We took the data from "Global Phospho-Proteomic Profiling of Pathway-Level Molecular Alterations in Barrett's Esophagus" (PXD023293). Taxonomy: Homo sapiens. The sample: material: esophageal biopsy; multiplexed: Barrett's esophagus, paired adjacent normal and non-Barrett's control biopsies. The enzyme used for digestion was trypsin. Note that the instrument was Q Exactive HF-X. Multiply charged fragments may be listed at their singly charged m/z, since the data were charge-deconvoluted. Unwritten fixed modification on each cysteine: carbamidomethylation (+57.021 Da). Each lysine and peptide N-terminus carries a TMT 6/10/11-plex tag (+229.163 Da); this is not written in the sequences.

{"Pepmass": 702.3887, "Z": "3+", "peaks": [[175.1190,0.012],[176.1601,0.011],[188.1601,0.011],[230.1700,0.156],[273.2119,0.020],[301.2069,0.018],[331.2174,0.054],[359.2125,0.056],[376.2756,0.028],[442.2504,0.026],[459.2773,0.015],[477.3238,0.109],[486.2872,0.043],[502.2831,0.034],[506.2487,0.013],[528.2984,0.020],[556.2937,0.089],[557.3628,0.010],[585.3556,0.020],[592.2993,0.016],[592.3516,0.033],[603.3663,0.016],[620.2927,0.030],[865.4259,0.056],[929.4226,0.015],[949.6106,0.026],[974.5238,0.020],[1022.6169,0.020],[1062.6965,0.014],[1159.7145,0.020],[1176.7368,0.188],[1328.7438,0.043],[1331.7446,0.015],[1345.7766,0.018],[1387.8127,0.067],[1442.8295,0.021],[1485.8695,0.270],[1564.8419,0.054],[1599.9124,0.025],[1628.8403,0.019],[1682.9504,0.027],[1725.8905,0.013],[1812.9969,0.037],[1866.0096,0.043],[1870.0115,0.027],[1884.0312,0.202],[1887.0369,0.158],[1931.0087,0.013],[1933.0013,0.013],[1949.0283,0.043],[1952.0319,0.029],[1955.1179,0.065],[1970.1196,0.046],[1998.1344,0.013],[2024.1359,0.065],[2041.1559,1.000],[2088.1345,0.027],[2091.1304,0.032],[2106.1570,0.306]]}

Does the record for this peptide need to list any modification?
Yes, this peptide carries oxidation on M2.

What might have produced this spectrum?
- EM(ox)NPPDNIKDTK, probability 99%

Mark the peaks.
m/z 230.1700: whole tag
m/z 331.2174: a1
m/z 359.2125: b1
m/z 376.2756: y1
m/z 442.2504: b2-CH4SO
m/z 477.3238: y2
m/z 506.2487: b2
m/z 556.2937: b3-CH4SO
m/z 592.2993: a3
m/z 592.3516: y3
m/z 620.2927: b3
m/z 865.4259: b6-CH4SO
m/z 929.4226: b6
m/z 949.6106: y4
m/z 1062.6965: y5
m/z 1159.7145: y6-NH3
m/z 1176.7368: y6
m/z 1485.8695: y9
m/z 1564.8419: b10-CH4SO
m/z 1599.9124: y10
m/z 1628.8403: b10
m/z 1682.9504: y11-CH4SO